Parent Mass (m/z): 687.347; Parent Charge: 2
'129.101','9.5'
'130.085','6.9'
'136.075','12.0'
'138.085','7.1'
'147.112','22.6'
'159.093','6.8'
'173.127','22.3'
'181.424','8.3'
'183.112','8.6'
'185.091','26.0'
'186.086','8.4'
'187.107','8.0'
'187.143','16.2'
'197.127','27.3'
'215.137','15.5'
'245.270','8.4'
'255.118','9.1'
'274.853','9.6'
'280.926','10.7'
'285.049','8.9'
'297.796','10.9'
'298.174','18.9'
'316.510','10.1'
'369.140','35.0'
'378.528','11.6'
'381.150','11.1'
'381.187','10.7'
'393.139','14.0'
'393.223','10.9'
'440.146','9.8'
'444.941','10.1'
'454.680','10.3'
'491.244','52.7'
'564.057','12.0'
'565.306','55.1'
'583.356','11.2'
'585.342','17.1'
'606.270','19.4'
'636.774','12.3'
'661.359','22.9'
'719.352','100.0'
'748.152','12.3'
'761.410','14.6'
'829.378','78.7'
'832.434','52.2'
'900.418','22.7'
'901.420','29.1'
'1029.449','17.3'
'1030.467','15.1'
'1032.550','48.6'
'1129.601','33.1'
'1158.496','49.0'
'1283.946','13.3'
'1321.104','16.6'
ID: EDPSLILDTQDK [99%]
PTMs: none
Source protein: Octanoyltransferase LIP2, mitochondrial (LIP2, Q9SXP7)
Residues: 223-234
Neutral mass: 1372.679 Da
Order taken from the database: E1-D2, S4-L5, T9-D11
Fragment assignments:
'129.101','9.5' [y1-H2O]
'130.085','6.9' [y1-NH3]
'136.075','12.0' [?]
'138.085','7.1' [?]
'147.112','22.6' [y1]
'159.093','6.8' [?]
'173.127','22.3' [?]
'181.424','8.3' [?]
'183.112','8.6' [?]
'185.091','26.0' [?]
'186.086','8.4' [?]
'187.107','8.0' [?]
'187.143','16.2' [?]
'197.127','27.3' [?]
'215.137','15.5' [?]
'245.270','8.4' [?]
'255.118','9.1' [?]
'274.853','9.6' [?]
'280.926','10.7' [?]
'285.049','8.9' [?]
'297.796','10.9' [?]
'298.174','18.9' [internal-PSL]
'316.510','10.1' [?]
'369.140','35.0' [?]
'378.528','11.6' [?]
'381.150','11.1' [?]
'381.187','10.7' [?]
'393.139','14.0' [?]
'393.223','10.9' [?]
'440.146','9.8' [?]
'444.941','10.1' [?]
'454.680','10.3' [?]
'491.244','52.7' [y4]
'564.057','12.0' [?]
'565.306','55.1' [y10++]
'583.356','11.2' [?]
'585.342','17.1' [?]
'606.270','19.4' [y5]
'636.774','12.3' [?]
'661.359','22.9' [?]
'719.352','100.0' [y6]
'748.152','12.3' [?]
'761.410','14.6' [?]
'829.378','78.7' [?]
'832.434','52.2' [y7]
'900.418','22.7' [?]
'901.420','29.1' [?]
'1029.449','17.3' [?]
'1030.467','15.1' [?]
'1032.550','48.6' [y9]
'1129.601','33.1' [y10]
'1158.496','49.0' [?]
'1283.946','13.3' [?]
'1321.104','16.6' [?]

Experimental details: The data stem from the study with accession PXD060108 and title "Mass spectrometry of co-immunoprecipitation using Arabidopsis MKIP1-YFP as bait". Taxonomy: Arabidopsis thaliana. Co-immunoprecipitation with anti-YFP beads coupled to shotgun proteomics was used to identify proteins bound to the plastid protein MKIP1 in Arabidopsis lines expressing MKIP1-YFP, with untransformed wild-type (Col-0) plants as controls. Three independent experiments with multiple replicate plants were analysed separately. Conditions of this sample: strain: Col-0; extract: anti-YFP co-immunoprecipitate. Cleavage enzyme: trypsin. The instrument used was Q Exactive. Multiply charged fragments may be listed at their singly charged m/z, since the data were charge-deconvoluted.